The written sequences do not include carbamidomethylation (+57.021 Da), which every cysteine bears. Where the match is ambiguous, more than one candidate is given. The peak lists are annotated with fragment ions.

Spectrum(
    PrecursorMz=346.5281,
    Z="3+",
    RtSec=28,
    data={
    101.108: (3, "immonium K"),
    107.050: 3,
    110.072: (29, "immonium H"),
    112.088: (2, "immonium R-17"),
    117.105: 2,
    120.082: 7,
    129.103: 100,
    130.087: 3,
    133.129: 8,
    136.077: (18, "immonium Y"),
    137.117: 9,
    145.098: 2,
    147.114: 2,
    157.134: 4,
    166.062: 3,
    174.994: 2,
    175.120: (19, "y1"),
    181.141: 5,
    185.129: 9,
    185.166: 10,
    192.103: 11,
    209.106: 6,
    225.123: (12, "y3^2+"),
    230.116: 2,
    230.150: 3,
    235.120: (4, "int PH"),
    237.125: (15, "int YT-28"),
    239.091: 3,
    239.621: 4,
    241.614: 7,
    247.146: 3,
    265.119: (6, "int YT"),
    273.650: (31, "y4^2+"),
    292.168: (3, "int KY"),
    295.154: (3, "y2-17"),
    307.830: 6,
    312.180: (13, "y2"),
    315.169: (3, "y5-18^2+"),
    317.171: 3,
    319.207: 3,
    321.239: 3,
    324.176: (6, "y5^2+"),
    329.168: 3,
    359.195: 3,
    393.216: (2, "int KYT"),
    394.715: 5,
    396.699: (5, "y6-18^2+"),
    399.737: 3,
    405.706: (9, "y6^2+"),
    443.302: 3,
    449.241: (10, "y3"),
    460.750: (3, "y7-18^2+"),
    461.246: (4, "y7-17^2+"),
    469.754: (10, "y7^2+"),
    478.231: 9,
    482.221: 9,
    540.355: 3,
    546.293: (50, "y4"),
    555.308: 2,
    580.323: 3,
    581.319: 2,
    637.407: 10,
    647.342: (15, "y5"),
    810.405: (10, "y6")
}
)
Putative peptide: VKYTPHHR - 0.99
Elemental formula: C47H72N16O11; Monoisotopic mass: 1036.5566 Da; Precursor error: +5.6 ppm; Explained intensity: 51%; Source protein: Glutamine--tRNA ligase (QARS1, P47897); Location: 420-427; Order not fixed by the main ion series: none

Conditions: organism=Homo sapiens. Proteins were subjected to digestion with trypsin. Method used for fragmentation: HCD.